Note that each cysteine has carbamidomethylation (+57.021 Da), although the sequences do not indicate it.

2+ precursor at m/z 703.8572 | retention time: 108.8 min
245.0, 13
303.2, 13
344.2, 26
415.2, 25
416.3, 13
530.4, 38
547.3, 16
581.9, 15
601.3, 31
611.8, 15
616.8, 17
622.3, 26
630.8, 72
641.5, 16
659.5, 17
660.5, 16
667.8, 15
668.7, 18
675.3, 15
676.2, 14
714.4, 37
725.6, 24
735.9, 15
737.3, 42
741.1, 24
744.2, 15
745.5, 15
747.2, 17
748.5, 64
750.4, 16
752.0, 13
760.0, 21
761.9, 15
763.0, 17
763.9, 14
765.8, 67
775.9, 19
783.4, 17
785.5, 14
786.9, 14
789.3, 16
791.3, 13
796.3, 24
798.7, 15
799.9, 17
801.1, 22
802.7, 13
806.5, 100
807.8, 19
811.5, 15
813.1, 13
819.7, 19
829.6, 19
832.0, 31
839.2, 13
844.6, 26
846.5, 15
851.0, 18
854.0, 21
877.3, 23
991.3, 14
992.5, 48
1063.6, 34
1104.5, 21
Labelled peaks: 303.2 = y3 +RGA | 416.3 = y4 +L | 530.4 = y5 +N | 806.5 = y7 +LY | 992.5 = y8 +W | 1063.6 = y9 +A | 581.9 = y10(2+) +V | 245.0 = b2 +DE | 344.2 = b3 +V | 415.2 = b4 +A | 601.3 = b5 +W | 714.4 = b6 +L | 877.3 = b7 +Y | 1104.5 = b9 +NL | 630.8 = b10(2+) +R
Proposed peptides:
  DEVAWLYNLRGA | very high
Modified residues: none
Chemical formula: C64H95N17O19
Calculated mass: 1405.6990 Da
Matched intensity: 34%
Taxon: Schizosaccharomyces pombe
Observed mass: 1405.700 Da

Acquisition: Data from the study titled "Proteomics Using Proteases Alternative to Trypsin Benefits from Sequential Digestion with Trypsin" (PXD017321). Sample: Schizosaccharomyces pombe OY26. Experimental condition: strain: oy26; material: whole cell lysate; extract: in-gel digest with AspN. The protease here was Asp-N. The spectra come from LTQ Orbitrap Elite, and fragmentation was by CID. Fragment m/z values are accurate only to about 0.5.